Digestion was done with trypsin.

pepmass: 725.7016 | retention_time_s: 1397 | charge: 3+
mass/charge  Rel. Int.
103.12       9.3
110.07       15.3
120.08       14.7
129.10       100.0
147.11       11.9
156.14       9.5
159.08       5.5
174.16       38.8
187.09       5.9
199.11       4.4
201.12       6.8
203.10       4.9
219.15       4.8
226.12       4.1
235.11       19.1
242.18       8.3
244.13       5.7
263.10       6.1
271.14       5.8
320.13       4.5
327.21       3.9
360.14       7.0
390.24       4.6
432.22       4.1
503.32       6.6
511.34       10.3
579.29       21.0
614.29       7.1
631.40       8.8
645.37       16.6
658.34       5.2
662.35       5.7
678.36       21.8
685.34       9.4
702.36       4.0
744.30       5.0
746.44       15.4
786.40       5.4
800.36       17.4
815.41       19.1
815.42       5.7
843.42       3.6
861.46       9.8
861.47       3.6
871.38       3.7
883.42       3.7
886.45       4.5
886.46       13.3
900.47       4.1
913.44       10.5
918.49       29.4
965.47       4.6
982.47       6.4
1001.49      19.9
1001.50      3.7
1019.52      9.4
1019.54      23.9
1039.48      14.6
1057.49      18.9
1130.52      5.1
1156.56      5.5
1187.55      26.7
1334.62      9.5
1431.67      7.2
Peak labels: y4 390.24 | y5 503.32 | y7 746.44 | y8 861.47 | y9 918.49 | y10 1019.54 | b7 800.36 | b8 913.44 | b10 1057.49 | b11 1156.56 | y1-H2O 129.10 | y9-H2O 900.47 | b9-H2O 982.47 | b10-H2O 1039.48 | a2 219.15 | int. SGV-H2O 226.12 | int. SGV 244.13 | imm H 110.07 | imm F 120.08
Candidate peptides: {"VFTHEADLSGVTGDN[Deamidated]KLGVSK": 0.65, "none of these": 0.35}